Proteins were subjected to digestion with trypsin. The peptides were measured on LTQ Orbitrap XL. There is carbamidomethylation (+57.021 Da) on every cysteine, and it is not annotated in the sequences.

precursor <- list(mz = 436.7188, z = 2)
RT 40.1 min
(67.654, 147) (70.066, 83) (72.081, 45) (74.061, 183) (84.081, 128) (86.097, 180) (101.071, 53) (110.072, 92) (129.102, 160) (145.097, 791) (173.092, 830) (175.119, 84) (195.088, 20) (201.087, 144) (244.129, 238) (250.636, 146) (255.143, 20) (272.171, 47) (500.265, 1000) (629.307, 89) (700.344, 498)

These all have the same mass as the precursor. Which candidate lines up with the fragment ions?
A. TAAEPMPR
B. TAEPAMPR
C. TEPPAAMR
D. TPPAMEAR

The answer is TAAEPMPR, option A. Compare the matched b and y ions: 8 for A, 4 for B, 1 for C and 1 for D.

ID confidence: confident
Ion assignments: immonium P = 70.066, a1+ = 74.061, a2+ = 145.097, b2+ = 173.092, y1+ = 175.119, AE internal = 201.087, b3+ = 244.129, y4++ = 250.636, y2-NH3+ = 255.143, y2+ = 272.171, y4+ = 500.265, y5+ = 629.307, y6+ = 700.344